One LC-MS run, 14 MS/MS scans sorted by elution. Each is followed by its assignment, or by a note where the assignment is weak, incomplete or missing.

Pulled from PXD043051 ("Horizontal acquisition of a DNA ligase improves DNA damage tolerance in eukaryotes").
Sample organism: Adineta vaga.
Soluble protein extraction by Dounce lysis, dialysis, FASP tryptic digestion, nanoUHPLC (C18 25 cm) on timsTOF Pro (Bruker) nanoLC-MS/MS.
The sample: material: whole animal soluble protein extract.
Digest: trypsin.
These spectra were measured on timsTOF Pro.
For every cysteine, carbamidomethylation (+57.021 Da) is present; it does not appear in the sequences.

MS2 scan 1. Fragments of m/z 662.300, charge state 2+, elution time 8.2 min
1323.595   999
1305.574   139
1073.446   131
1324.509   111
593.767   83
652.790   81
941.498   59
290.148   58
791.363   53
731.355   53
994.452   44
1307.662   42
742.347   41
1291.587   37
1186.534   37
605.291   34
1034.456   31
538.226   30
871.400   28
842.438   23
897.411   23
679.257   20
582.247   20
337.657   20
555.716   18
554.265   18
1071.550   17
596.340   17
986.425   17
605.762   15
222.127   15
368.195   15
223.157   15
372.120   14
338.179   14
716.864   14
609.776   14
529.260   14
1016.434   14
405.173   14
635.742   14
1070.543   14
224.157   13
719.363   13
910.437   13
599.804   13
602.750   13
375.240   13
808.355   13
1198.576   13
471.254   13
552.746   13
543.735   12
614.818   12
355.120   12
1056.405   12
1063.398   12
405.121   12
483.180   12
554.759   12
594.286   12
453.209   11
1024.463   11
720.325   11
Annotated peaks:
290.148,y2 +DR
405.173,y3 +D
605.291,y5 +SL
742.347,y6 +H
871.400,y7 +E
986.425,y8 +D
1073.446,y9 +S
1186.534,y10 +L
593.767,y10 2+
338.179,b3 +HLS
453.209,b4 +D
582.247,b5 +E
1034.456,b9
1056.405,y9-NH3
1016.434,b9-H2O
223.157,a2
1323.595,parent
Peptide call: HLSDEHSLDDR
Confidence: 99%
Molecular formula: C53H82N18O22; Measured neutral mass: 1322.585 Da

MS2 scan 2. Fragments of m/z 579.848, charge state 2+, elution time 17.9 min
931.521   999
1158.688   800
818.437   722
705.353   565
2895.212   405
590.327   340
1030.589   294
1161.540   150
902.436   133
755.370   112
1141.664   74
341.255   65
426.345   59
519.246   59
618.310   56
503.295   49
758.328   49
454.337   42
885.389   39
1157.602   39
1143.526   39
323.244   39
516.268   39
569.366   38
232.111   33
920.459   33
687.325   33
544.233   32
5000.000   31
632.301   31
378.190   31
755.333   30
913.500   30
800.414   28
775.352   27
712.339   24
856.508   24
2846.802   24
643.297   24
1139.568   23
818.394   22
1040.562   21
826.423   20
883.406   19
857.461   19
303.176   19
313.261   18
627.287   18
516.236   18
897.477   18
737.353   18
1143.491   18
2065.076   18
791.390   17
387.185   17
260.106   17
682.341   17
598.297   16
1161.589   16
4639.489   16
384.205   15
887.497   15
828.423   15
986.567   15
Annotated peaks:
303.176,y2 +QR
503.295,y4 +TV
590.327,y5 +S
705.353,y6 +D
818.437,y7 +I
931.521,y8 +I
1030.589,y9 +V
341.255,b3 +KVI
454.337,b4 +I
569.366,b5 +D
856.508,b8 +STV
323.244,b3-H2O
313.261,a3
426.345,a4
1158.688,parent
Peptide call: KVIIDSTVQR
Confidence: 99%
Molecular formula: C50H91N15O16; Measured neutral mass: 1157.681 Da

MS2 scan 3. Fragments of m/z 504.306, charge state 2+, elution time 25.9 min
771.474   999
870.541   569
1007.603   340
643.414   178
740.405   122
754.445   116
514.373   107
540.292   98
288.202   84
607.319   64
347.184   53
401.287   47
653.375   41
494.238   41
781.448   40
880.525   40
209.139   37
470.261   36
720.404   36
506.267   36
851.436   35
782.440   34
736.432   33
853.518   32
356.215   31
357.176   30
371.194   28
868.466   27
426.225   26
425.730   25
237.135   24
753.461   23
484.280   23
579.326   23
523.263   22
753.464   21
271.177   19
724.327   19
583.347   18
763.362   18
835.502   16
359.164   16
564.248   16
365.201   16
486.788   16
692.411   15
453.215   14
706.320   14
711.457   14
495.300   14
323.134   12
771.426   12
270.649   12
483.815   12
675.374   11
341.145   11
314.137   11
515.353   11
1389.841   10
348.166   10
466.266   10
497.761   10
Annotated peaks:
288.202,y2 +LR
401.287,y3 +I
514.373,y4 +L
643.414,y5 +E
771.474,y6 +Q
870.541,y7 +V
237.135,b2 +HV
494.238,b4 +QE
607.319,b5 +L
720.404,b6 +I
271.177,y2-NH3
753.461,y6-H2O
754.445,y6-NH3
853.518,y7-NH3
347.184,b3-H2O
348.166,b3-NH3
209.139,a2
579.326,a5
692.411,a6
495.300,parent-H2O 2+
1007.603,parent
357.176,internal VQE
371.194,internal QEL
470.261,internal VQEL
484.280,internal QELI
Peptide call: HVQELILR
Confidence: 99%
Molecular formula: C45H78N14O12; Measured neutral mass: 1006.597 Da

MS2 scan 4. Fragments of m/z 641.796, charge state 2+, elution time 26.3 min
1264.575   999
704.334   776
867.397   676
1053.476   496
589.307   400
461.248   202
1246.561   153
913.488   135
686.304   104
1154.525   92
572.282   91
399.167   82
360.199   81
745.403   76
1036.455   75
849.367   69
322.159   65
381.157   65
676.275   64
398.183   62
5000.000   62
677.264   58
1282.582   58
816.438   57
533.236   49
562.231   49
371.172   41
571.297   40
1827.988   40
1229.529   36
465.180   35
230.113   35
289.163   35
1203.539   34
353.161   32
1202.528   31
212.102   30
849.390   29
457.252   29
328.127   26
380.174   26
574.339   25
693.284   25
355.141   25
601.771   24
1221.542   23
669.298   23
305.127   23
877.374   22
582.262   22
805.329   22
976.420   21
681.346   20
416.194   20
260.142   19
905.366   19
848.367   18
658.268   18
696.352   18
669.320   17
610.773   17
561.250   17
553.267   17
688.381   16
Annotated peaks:
289.163,y2 +NR
360.199,y3 +A
461.248,y4 +T
589.307,y5 +Q
704.334,y6 +D
867.397,y7 +Y
1053.476,y8 +W
1154.525,y9 +T
230.113,b2 +QT
416.194,b3 +W
571.297,y5-H2O
572.282,y5-NH3
849.390,y7-H2O
1036.455,y8-NH3
212.102,b2-H2O
398.183,b3-H2O
399.167,b3-NH3
561.250,b4-H2O
562.231,b4-NH3
676.275,b5-H2O
677.264,b5-NH3
976.420,b8-H2O
1282.582,parent
465.180,internal WYD
Peptide call: QTWYDQTANR
Confidence: 99%
Molecular formula: C55H79N17O19; Measured neutral mass: 1281.577 Da

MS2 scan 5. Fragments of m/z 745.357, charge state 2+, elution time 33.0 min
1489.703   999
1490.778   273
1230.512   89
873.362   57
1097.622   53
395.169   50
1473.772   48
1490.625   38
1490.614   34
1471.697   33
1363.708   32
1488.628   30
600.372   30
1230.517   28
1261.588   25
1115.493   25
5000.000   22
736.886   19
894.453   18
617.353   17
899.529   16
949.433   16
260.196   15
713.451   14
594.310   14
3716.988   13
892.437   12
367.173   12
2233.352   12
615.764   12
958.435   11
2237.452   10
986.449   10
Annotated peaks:
260.196,y2 +LK
617.353,y5 +IED
1261.588,y10
873.362,b7
986.449,b8 +I
1115.493,b9 +E
1230.512,b10 +D
615.764,b10 2+
1489.703,parent
Peptide call: IDRDEEDIEDLK
Confidence: 60%
Other possibilities: IDRDEEDLEDLK [30%]
The sequence fits with Ile and with Leu.
Measured neutral mass: 1488.699 Da

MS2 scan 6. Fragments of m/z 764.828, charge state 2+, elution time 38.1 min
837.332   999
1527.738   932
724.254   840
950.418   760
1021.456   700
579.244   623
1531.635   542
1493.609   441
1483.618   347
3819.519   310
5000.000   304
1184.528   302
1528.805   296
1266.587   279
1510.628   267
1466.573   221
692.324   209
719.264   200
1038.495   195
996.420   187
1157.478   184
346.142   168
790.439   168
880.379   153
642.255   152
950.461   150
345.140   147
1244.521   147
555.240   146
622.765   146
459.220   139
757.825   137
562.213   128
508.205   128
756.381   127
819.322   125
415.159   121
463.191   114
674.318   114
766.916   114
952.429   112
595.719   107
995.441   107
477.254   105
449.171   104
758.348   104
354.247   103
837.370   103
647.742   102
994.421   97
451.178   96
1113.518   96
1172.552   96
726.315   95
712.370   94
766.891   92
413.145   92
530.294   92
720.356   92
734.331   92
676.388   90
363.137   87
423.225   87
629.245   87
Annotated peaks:
724.254,y5
837.332,y6 +L
950.418,y7 +I
1021.456,y8 +A
1184.528,y9 +Y
345.140,b3 +SEQ
508.205,b4 +Y
579.244,b5 +A
692.324,b6 +I
819.322,y6-H2O
562.213,b5-NH3
674.318,b6-H2O
Peptide call: SEQYAILDNCCR
Confidence: 45%
Other possibilities: SEQYALLDNCCR [45%]
The sequence fits with Ile and with Leu.
Measured neutral mass: 1527.641 Da

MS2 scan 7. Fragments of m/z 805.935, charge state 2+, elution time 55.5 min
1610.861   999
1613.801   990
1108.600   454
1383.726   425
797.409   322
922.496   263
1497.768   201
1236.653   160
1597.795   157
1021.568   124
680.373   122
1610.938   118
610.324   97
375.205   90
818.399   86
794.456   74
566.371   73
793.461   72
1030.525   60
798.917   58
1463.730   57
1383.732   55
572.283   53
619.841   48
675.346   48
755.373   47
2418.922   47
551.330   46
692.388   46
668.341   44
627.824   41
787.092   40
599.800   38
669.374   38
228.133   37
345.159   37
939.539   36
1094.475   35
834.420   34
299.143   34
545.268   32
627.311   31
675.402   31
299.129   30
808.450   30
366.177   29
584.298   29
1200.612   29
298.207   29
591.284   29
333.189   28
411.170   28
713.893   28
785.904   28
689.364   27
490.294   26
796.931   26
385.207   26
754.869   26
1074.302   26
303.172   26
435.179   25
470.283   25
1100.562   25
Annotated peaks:
551.330,y4
680.373,y5 +E
793.461,y6 +I
922.496,y7 +E
1021.568,y8 +V
1108.600,y9 +S
1236.653,y10 +Q
1383.726,y11 +F
1497.768,y12 +N
228.133,b2 +IN
375.205,b3 +F
689.364,b6 +QSV
818.399,b7 +E
610.324,y10-NH3 2+
572.283,b5-H2O
796.931,parent-H2O 2+
797.409,parent-NH3 2+
1610.861,parent
Peptide call: INFQSVEIETFKR
Confidence: 99%
Molecular formula: C73H115N19O22; Measured neutral mass: 1609.855 Da

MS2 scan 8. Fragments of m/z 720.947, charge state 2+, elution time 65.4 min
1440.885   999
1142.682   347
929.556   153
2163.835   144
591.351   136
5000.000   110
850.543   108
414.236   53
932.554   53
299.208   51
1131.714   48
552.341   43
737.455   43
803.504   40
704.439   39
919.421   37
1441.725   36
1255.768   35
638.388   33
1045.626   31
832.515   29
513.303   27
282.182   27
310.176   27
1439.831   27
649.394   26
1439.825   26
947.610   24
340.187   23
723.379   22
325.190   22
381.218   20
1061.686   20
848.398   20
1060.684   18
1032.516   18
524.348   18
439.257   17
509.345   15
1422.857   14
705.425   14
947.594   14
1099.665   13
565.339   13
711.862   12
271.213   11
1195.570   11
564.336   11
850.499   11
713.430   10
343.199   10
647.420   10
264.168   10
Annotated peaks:
310.176,y2 +YK
381.218,y3 +A
591.351,y5 +PI
704.439,y6 +L
803.504,y7 +V
932.554,y8 +E
1045.626,y9 +I
1142.682,y10 +P
1255.768,y11 +I
299.208,b3 +KGI
509.345,b5 +PI
638.388,b6 +E
737.455,b7 +V
850.543,b8 +L
947.594,b9 +P
1060.684,b10 +I
1131.714,b11 +A
282.182,b3-NH3
271.213,a3
1440.885,parent
340.187,internal PIE
439.257,internal PIEV
552.341,internal PIEVL
649.394,internal PIEVLP
1061.686,b10 13C
Peptide call: KGIPIEVLPIAYK
Confidence: 99%
Molecular formula: C70H117N15O17; Measured neutral mass: 1439.879 Da

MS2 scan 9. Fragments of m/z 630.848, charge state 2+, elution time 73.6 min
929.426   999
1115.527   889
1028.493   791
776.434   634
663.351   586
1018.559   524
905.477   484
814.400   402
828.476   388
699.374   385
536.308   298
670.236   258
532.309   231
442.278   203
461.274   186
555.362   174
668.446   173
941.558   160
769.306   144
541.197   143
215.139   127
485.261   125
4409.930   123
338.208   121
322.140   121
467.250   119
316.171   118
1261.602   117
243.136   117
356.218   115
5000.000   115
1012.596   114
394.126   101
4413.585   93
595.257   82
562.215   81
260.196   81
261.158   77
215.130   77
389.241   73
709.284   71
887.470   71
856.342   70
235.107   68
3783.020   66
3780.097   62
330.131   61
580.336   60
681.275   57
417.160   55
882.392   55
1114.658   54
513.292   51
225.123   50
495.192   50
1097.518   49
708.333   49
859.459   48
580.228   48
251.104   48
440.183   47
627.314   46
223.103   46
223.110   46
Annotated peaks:
261.158,y2 +NK
461.274,y4 +SI
532.309,y5 +A
663.351,y6 +M
776.434,y7 +L
905.477,y8 +E
1018.559,y9 +L
243.136,b2 +EI
356.218,b3 +L
485.261,b4 +E
225.123,b2-H2O
338.208,b3-H2O
467.250,b4-H2O
580.336,b5-H2O
215.139,a2
316.171,internal LMA
Peptide call: EILELMASINK
Confidence: 99%
Molecular formula: C55H97N13O18S; Measured neutral mass: 1259.681 Da

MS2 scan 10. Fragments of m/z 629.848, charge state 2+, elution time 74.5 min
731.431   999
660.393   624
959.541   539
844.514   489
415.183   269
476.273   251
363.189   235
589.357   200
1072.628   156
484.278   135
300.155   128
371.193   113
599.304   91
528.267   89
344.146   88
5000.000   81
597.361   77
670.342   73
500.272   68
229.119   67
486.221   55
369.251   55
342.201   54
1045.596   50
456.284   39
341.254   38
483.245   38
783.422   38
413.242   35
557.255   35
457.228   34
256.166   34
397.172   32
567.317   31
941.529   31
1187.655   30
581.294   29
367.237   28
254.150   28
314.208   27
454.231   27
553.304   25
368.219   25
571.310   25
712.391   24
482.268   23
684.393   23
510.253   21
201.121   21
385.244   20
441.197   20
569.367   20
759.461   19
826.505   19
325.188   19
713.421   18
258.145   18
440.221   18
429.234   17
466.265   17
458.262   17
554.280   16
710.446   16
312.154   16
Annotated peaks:
363.189,y3 +SEK
476.273,y4 +I
589.357,y5 +I
660.393,y6 +A
731.431,y7 +A
844.514,y8 +L
959.541,y9 +D
1072.628,y10 +L
1187.655,y11 +D
300.155,b3 +ADL
415.183,b4 +D
528.267,b5 +L
599.304,b6 +A
670.342,b7 +A
783.422,b8 +I
258.145,y2-H2O
458.262,y4-H2O
713.421,y7-H2O
826.505,y8-H2O
941.529,y9-H2O
397.172,b4-H2O
510.253,b5-H2O
581.294,b6-H2O
500.272,a5
571.310,a6
229.119,internal DL
256.166,internal LAA
314.208,internal IIS
342.201,internal LDL
344.146,internal DLD
369.251,internal LAAI
371.193,internal DLAA
385.244,internal AIIS
413.242,internal LDLA
457.228,internal DLDL
Peptide call: ADLDLAAIISEK
Confidence: 99%
Molecular formula: C55H95N13O20; Measured neutral mass: 1257.681 Da

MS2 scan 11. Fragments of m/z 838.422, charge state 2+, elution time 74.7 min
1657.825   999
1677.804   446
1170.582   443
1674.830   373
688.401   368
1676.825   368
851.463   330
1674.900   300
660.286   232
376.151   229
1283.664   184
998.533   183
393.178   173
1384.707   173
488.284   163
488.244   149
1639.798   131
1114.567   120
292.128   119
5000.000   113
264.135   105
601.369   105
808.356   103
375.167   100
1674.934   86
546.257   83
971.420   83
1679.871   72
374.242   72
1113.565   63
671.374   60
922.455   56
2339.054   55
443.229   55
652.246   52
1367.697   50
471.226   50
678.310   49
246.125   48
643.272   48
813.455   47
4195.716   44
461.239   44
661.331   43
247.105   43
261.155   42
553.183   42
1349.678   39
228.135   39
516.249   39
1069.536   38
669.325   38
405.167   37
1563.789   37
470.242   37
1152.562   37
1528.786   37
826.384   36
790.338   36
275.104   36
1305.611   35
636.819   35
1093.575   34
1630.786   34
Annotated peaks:
261.155,y2 +NK
374.242,y3 +L
488.284,y4 +N
601.369,y5 +L
688.401,y6 +S
851.463,y7 +Y
998.533,y8 +F
1113.565,y9 +D
1170.582,y10 +G
1283.664,y11 +L
1384.707,y12 +T
292.128,b2 +QY
393.178,b3 +T
678.310,b6 +LGD
671.374,y6-NH3
1152.562,y10-H2O
1367.697,y12-NH3
275.104,b2-NH3
375.167,b3-H2O
376.151,b3-NH3
546.257,b5-NH3
808.356,b7-NH3
971.420,b8-NH3
264.135,a2
228.135,internal LN
Peptide call: QYTLGDFYSLNLNK
Confidence: 99%
Molecular formula: C77H114N18O24; Measured neutral mass: 1674.829 Da

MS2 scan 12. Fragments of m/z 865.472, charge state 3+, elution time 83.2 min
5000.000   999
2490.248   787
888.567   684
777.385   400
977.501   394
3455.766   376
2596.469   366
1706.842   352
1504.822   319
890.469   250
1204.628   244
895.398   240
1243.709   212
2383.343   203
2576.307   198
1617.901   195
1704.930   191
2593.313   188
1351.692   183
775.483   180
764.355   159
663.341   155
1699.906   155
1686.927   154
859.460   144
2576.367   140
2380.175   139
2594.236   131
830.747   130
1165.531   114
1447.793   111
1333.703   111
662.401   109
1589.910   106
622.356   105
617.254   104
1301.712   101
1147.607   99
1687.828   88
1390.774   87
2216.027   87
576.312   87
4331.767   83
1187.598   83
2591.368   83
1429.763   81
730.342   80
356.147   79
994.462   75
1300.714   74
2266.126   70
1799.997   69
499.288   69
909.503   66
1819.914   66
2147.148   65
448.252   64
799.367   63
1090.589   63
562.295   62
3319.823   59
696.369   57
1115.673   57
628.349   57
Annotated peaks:
448.252,y4
576.312,y5 +Q
663.341,y6 +S
777.385,y7 +N
890.469,y8 +L
977.501,y9 +S
1090.589,y10 +L
1147.607,y11 +G
1204.628,y12 +G
1351.692,y13 +F
1706.842,y16 +PEE
1819.914,y17 +I
1187.598,y12-NH3
1333.703,y13-H2O
356.147,internal PEE
617.254,internal PEEFGG
Peptide call: LKLHGLIIPEEFGGLSLNSQSSVR
Confidence: 90%
Molecular formula: C116H192N32O35; Measured neutral mass: 2593.394 Da

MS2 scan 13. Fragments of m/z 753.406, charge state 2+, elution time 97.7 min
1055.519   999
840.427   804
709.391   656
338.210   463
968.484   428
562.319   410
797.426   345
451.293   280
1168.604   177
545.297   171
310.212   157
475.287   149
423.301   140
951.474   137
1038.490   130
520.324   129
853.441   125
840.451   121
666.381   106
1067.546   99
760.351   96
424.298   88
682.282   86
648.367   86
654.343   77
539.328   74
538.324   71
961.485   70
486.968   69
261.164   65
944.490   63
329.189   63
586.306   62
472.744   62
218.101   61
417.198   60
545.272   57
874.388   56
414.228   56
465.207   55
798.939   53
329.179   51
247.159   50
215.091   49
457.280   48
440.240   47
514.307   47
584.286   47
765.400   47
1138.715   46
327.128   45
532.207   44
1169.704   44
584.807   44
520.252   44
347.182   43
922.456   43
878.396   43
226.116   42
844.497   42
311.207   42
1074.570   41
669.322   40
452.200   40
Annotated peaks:
475.287,y4
562.319,y5 +S
709.391,y6 +F
840.427,y7 +M
968.484,y8 +Q
1055.519,y9 +S
1168.604,y10 +L
584.807,y10 2+
338.210,b3 +(pyro)-QLI
451.293,b4 +L
538.324,b5 +S
666.381,b6 +Q
797.426,b7 +M
944.490,b8 +F
457.280,y4-H2O
545.297,y5-NH3
1038.490,y9-NH3
648.367,b6-H2O
310.212,a3
Peptide call: (pyro)-QLILSQMFSTLNK
Confidence: 99%
Molecular formula: C68H112N16O20S; Measured neutral mass: 1504.797 Da

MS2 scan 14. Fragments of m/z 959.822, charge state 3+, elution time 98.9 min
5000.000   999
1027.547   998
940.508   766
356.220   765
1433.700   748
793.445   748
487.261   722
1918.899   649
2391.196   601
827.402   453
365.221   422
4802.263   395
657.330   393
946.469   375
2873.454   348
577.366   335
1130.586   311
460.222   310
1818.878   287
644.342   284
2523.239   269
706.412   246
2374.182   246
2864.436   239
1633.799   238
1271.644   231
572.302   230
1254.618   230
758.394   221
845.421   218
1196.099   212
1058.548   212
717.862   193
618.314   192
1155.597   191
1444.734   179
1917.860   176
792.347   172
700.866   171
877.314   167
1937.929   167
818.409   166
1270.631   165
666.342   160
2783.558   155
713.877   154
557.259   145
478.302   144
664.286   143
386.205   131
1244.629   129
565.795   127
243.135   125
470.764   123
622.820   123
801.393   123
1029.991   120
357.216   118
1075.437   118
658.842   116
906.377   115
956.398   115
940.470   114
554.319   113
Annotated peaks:
365.221,y3 +AFK
478.302,y4 +L
577.366,y5 +V
706.412,y6 +E
793.445,y7 +S
940.508,y8 +F
470.764,y8 2+
1027.547,y9 +S
1155.597,y10 +Q
1270.631,y11 +D
1433.700,y12 +Y
1633.799,y14 +SL
1818.878,y16 +AN
1130.586,y20 2+
1244.629,y22 2+ +MP
818.409,b7
1937.929,b17
386.205,internal LANS
1271.644,y11 13C
Peptide call: FLEMPSLKLANSLYDQSFSEVLAFK
Confidence: 90%
Molecular formula: C134H205N29O39S; Measured neutral mass: 2876.444 Da